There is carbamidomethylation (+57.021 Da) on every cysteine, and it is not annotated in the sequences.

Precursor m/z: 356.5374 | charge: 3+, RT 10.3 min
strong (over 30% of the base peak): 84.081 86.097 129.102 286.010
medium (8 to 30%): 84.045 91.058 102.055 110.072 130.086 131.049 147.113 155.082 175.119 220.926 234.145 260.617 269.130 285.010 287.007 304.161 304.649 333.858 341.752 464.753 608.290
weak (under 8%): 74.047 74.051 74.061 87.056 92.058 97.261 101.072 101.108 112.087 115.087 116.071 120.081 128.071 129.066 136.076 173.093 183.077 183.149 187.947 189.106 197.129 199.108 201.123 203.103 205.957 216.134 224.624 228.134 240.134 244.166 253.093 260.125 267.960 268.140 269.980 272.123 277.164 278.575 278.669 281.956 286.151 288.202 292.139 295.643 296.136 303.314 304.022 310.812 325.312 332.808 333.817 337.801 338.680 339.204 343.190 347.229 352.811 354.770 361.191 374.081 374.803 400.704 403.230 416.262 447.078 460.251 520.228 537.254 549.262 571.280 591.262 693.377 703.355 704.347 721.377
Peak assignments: y1 +K at 147.113, y1 2+ at 74.061, y2 +S at 234.145, y3 +I at 347.229, b4 at 537.254, b4 2+ at 269.130, b5 +A at 608.290, b5 2+ at 304.649, b6 +L at 721.377, b6 2+ at 361.191, y1-H2O at 129.102, y1-NH3 at 130.086, y2-H2O at 216.134, b2-NH3 at 268.140, b3-NH3 2+ at 203.103, b4-NH3 at 520.228, b4-H2O 2+ at 260.125, b4-NH3 2+ at 260.617, b5-NH3 at 591.262, b5-H2O 2+ at 295.643, b5-NH3 2+ at 296.136, b6-NH3 at 704.347, a1 at 101.072, a6 at 693.377, immonium Q-NH3 at 84.045, immonium K-NH3 at 84.081, immonium L/I at 86.097, immonium K at 101.108, immonium H at 110.072, immonium R-NH3 at 112.087
Best hit: QRHDALISK [99%]
Chemical formula: C45H78N16O14
Mass error: +1.9 ppm

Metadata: Proteins were subjected to digestion with trypsin. Fragmentation used: HCD.